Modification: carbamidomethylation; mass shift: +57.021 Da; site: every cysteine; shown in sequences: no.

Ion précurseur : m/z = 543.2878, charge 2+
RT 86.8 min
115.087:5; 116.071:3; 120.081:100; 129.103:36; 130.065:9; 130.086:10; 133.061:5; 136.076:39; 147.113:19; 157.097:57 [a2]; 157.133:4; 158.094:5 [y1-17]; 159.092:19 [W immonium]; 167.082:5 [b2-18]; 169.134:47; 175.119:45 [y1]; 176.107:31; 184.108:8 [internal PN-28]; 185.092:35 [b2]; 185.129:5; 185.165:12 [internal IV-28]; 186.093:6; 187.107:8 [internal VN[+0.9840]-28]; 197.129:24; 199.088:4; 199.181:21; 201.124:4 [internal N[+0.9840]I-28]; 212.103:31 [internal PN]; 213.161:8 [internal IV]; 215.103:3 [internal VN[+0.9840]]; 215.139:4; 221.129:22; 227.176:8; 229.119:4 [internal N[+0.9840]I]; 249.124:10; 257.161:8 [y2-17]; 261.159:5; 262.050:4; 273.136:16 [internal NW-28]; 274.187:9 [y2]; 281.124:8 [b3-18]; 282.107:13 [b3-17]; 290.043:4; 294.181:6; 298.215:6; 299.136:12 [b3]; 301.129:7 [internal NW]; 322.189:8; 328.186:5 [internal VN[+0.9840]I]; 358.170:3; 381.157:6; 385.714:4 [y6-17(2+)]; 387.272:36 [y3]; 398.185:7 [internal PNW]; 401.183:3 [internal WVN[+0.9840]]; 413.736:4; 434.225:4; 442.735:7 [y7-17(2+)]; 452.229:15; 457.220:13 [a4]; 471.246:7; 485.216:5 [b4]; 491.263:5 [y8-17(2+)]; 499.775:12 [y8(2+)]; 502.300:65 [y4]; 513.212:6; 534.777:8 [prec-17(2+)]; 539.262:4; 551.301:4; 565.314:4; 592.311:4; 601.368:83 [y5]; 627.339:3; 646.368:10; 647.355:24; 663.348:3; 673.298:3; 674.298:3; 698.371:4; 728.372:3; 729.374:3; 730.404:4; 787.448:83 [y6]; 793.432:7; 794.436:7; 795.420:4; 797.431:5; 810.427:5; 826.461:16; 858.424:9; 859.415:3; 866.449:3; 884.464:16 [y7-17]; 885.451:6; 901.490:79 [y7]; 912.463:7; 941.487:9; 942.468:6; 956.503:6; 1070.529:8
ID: SPNWVN[+0.9840]IVR
Probability: 0.90
Close rivals: none
Modified residues: deamidation on N6
Monoisotopic mass: 1084.5665 Da
Intensity explained: 53%
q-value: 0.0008
Organism: Bombyx mori
Measured neutral mass: 1084.561 Da

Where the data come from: The sample derives from Bombyx mori. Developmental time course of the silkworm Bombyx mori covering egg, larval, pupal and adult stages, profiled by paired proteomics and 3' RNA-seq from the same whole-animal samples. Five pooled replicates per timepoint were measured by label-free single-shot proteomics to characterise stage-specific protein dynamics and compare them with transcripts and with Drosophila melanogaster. The sample: material: whole animal; time: egg, freshly laid (white); stage: egg. Digested with trypsin. For these measurements the instrument was Orbitrap Exploris 480 and fragmentation was done by HCD.